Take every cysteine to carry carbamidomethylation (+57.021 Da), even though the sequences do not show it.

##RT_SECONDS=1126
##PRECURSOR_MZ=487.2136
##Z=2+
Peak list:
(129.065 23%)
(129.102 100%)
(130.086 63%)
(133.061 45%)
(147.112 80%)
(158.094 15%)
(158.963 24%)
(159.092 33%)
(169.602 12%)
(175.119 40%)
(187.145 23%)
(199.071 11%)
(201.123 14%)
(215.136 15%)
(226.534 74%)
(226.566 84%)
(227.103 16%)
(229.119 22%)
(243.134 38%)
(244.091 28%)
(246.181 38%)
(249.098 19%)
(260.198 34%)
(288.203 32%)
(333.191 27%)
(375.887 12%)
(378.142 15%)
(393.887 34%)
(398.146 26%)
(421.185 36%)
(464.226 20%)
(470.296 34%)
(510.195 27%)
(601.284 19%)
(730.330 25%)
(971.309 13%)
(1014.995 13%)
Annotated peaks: {"y1 +K": 147.11, "y2 +W": 333.19, "y3 +M": 464.23, "y4 +H": 601.28, "y5 +E": 730.33, "b2 +DQ": 244.09, "b4 +EH": 510.20, "y1-H2O": 129.10, "y1-NH3": 130.09, "y6-NH3²⁺": 421.19, "int EHM": 398.15, "imm. W": 159.09}
Call: DQEHMWK
Chance of being right: 0.99
PTMs: none
Chemical formula: C42H60N12O13S
Monoisotopic mass: 972.4124 Da
Intensity explained: 41%
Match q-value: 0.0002
Protein: NAD-binding protein (FOMPIDRAFT_134270, S8G6S7)
Location: 159-165
Observed mass: 972.413 Da
Order not fixed by the main ion series: D1-Q2

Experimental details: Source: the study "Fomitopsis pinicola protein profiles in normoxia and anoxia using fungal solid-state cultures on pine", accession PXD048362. Taxon: Fomitopsis pinicola. Digestion enzyme: trypsin. Acquired on Orbitrap Exploris 480.